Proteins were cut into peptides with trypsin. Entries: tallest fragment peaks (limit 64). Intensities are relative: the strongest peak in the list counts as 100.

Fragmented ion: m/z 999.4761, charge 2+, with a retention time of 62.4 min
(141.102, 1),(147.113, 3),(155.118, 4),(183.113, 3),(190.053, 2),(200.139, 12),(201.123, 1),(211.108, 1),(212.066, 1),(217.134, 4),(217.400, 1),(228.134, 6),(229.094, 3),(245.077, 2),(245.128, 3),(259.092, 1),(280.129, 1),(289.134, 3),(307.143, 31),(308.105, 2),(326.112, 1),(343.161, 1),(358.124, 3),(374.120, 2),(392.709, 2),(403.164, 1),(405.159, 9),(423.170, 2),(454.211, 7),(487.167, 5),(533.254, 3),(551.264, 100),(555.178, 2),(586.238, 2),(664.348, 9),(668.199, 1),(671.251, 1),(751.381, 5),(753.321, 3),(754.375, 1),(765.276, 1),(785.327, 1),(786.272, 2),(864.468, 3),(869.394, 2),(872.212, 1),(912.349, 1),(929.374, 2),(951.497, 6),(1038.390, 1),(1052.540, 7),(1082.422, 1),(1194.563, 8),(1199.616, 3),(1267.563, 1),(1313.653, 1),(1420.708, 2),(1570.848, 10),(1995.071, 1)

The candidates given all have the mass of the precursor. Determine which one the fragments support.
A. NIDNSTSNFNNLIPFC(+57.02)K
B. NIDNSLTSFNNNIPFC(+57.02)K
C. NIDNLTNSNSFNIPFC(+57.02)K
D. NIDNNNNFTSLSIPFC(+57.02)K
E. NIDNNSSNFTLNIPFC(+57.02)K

Best fit: D

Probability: 0.99
Peak identities:
y(4): 551.264
y(2): 307.143
a(2): 200.139
y(5): 664.348
int PFC(+57.02): 405.159
y(3): 454.211
y(9): 1052.540
y(8): 951.497
b(2): 228.134
y(6): 751.381
int PF-CO: 217.134
y(1): 147.113
y(2)-H2O: 289.134
int SL-H2O: 183.113
y(10): 1199.616
y(7): 864.468
int NN: 229.094
int PF: 245.128
y(4)-H2O: 533.254
int FC(+57.02): 308.105
b(8)-NH3: 929.374
b(3): 343.161
y(11): 1313.653
int SL: 201.123
b(2)-NH3: 211.108